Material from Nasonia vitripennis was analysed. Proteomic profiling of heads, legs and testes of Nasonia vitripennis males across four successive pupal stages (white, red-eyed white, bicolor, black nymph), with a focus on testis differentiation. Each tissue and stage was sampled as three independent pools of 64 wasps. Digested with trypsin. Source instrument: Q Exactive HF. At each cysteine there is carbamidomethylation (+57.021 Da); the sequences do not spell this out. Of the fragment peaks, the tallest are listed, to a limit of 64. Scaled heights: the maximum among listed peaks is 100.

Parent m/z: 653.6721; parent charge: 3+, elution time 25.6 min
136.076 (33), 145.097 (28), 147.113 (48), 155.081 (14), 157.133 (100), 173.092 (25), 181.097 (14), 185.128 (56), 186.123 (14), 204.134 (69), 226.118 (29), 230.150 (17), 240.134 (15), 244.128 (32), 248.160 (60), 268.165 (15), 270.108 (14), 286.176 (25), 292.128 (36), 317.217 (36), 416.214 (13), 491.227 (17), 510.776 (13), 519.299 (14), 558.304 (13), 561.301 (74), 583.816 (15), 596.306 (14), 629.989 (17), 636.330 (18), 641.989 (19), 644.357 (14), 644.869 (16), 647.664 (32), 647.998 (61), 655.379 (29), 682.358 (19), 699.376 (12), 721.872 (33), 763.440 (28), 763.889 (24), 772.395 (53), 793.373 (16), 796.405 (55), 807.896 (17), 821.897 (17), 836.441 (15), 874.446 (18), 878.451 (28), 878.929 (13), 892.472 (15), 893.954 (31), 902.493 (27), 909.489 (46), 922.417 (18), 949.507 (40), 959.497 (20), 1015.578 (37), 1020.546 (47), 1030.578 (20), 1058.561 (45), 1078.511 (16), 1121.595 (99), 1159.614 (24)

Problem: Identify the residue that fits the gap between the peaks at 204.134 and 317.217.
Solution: Gap of 113.083 observed, consistent with residue mass 113.084 for leucine or isoleucine (L/I).

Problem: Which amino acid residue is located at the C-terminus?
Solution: Lysine, K.

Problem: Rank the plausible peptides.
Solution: ATDKTFEEKLNNNHLGK
Probability correct: 0.99

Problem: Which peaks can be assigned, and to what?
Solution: a2 (145.097); y1 (147.113); b2-H2O (155.081); b2 (173.092); y2-H2O (186.123); y2 (204.134); int. KT (230.150); int. DK (244.128); b3-H2O (270.108); y3 (317.217); b4 (416.214); y9++ (519.299); y10++ (583.816); y15+++ (596.306); y16+++ (629.989); precursor-H2O+++ (647.664); precursor-NH3+++ (647.998); y6 (682.358); y12++ (721.872); y13-NH3++ (763.889); y13++ (772.395); b7 (793.373); y7 (796.405); b14++ (821.897); y14++ (836.441); y15++ (893.954); y8 (909.489); b8 (922.417)